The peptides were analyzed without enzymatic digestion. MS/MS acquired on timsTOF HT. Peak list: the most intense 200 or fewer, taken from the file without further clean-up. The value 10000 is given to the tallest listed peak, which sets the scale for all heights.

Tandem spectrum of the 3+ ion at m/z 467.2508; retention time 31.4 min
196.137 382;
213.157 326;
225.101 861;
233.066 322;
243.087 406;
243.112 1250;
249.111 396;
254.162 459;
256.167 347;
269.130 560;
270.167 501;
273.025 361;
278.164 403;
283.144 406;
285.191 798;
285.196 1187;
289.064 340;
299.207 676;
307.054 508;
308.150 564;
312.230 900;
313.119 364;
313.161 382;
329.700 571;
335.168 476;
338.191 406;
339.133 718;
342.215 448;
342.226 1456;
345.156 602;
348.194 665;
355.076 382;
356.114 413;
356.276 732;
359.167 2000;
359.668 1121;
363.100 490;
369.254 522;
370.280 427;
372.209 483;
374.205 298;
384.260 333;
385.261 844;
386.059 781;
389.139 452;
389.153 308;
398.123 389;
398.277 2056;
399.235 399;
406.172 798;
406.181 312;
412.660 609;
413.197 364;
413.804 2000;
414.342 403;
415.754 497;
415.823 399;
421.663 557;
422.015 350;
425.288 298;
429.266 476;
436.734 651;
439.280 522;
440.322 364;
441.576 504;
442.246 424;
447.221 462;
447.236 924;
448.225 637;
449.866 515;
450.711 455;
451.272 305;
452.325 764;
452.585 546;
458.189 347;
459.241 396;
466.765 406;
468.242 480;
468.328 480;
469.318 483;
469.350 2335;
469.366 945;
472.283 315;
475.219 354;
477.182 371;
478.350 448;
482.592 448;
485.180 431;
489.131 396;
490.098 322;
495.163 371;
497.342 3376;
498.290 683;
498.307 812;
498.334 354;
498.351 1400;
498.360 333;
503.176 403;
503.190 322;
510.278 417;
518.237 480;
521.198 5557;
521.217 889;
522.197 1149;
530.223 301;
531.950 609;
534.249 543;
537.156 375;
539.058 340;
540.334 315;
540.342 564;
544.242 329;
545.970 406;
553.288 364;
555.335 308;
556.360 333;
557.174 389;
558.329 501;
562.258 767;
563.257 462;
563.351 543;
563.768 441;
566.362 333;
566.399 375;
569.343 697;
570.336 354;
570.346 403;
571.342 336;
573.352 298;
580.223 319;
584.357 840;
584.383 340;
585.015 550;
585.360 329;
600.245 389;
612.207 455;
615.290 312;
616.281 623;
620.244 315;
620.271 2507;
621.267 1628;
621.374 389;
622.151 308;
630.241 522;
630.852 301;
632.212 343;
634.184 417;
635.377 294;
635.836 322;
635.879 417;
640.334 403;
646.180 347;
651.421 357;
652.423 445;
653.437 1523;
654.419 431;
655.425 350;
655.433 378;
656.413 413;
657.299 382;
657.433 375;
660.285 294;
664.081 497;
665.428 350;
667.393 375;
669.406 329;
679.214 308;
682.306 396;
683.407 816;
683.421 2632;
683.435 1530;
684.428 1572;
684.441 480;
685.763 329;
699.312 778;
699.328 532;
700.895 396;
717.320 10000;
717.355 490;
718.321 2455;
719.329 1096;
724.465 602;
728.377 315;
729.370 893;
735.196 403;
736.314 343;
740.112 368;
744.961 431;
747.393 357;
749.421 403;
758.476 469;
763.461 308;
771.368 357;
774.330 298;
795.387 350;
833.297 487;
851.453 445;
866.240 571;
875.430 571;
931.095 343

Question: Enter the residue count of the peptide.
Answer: Its length is 12 residues.

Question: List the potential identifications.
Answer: GKVLVWPVDYSH, almost certain, 99%

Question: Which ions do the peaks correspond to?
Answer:
225.101	y(2)-H2O
243.112	y(2)
285.191	b(3)
312.230	int. VLV
342.215	b(6)^2+
359.167	y(6)^2+
359.668	y(6)^2+ 13C
370.280	a(4)
398.277	b(4)
406.172	y(3)
440.322	int. KVLV
469.350	a(5)
475.219	int. PVDY
497.342	b(5)
498.307	int. VLVW
503.190	y(4)-H2O
521.198	y(4)
522.197	y(4) 13C
620.271	y(5)
655.425	a(6)
683.421	b(6)
684.428	b(6) 13C
699.312	y(6)-H2O
717.320	y(6)
718.321	y(6) 13C
719.329	y(6) 13C2

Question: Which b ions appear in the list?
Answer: b3, b4, b5 and b6.

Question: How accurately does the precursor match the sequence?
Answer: Against the calculated m/z of 467.2505, the error is +0.7 ppm.

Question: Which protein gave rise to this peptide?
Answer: UDP-glucuronosyltransferase (Ugt2b36, Q3UEP4), residues 24 to 35.

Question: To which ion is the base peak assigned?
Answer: The ion observed at m/z 717.320 is y(6). It represents the last 6 residues (PVDYSH), charge 1+.